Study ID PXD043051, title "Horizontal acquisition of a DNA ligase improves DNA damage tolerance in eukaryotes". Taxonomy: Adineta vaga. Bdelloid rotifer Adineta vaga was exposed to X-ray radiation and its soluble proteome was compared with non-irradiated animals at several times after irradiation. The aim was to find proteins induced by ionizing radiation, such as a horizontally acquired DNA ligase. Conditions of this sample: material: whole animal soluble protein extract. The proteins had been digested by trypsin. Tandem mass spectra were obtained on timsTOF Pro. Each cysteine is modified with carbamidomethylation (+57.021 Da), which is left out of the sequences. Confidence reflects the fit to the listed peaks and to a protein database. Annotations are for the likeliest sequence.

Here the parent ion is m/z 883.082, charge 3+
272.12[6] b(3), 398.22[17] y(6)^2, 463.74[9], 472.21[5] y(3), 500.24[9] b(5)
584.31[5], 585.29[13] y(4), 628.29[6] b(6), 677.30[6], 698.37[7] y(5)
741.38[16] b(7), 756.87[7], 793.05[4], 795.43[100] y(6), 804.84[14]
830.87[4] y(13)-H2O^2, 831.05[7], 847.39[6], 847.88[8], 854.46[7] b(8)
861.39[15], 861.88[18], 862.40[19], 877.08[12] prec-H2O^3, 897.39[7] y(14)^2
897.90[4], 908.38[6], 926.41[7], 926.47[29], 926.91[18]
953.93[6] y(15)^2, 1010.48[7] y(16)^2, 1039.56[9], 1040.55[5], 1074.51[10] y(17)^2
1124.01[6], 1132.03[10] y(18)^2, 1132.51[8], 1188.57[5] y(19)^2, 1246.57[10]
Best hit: GVDLDQLLDLNTEQLM[Oxidation]PLLHCR, carrying a calcium ion in place of two protons (+37.947 Da) at an undetermined site (35%); else GVDLDQLLDLNTEQLM[Oxidation]PLIHCR, carrying a calcium ion in place of two protons (+37.947 Da) at an undetermined site (5%)
The I/L forms fit the peaks equally well.
Neutral mass: 2646.224 Da